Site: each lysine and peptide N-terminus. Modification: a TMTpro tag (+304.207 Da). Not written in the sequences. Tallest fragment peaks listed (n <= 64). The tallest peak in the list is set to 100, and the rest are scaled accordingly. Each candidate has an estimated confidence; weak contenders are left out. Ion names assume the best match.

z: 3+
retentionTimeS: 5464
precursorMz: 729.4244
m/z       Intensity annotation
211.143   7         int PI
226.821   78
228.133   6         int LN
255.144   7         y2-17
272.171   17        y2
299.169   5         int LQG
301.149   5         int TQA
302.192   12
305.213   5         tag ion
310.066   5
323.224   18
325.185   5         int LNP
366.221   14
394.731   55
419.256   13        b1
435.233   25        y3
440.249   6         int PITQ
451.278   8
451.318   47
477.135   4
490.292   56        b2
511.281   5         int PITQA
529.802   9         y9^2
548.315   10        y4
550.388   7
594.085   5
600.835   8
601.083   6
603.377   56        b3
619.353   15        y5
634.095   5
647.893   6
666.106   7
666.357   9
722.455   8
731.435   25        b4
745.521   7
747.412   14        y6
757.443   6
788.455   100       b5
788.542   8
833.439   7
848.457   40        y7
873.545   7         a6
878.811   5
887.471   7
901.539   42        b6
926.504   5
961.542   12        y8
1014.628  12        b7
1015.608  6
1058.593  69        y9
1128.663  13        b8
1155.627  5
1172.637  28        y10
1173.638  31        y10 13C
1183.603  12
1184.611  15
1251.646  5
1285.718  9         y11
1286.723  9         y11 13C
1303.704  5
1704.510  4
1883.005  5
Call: NALQGLLNPITQAIYPR, 99%
PTMs: only the fixed ones
Elemental formula: C93[13C]7H165N25[15N]2O27
Monoisotopic mass: 2185.2544 Da
Precursor mass error: -1.4 ppm
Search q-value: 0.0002
Precursor neutral mass: 2185.251 Da
Residues the ladder does not order: P16-R17

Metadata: For digestion, trypsin was used. MS used: Orbitrap Fusion Lumos.